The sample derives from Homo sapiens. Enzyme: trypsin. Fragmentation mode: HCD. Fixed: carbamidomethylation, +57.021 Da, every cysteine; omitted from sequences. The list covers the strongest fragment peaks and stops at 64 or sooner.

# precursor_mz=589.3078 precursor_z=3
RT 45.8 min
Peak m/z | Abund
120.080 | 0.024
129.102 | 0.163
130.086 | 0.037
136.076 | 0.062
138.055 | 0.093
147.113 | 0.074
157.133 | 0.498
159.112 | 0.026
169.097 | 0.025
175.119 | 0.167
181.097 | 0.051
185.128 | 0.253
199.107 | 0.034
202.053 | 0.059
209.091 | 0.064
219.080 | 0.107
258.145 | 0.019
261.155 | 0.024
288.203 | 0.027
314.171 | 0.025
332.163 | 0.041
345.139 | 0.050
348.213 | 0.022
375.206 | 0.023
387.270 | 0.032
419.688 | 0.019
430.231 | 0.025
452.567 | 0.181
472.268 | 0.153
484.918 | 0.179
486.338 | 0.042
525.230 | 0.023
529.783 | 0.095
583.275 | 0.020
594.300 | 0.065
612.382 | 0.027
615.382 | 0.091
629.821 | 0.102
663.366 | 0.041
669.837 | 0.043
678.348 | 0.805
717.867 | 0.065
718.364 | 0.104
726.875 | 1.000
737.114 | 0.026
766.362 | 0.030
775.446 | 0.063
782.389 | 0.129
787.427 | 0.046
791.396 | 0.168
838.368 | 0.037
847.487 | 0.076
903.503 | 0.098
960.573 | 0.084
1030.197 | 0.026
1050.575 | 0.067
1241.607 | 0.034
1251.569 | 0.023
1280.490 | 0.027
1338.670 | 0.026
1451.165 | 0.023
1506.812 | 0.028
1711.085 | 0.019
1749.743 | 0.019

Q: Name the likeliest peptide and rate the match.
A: ALEPPAEDRGDEVVLR, 0.99

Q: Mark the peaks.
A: 726.88: y13(2+); 678.35: y12(2+); 157.13: a2; 185.13: b2; 484.92: y13(3+); 791.40: y14(2+); 175.12: y1; 472.27: y8(2+); 782.39: y14-H2O(2+); 718.36: y13-NH3(2+); 629.82: y11(2+); 529.78: y9(2+); 615.38: y5; 717.87: y13-H2O(2+); 594.30: y10(2+); 787.43: y7; 669.84: y12-NH3(2+); 486.34: y4; 1241.61: y11-NH3; 387.27: y3; 288.20: y2; 1338.67: y12-NH3; 169.10: PA internal; 314.17: b3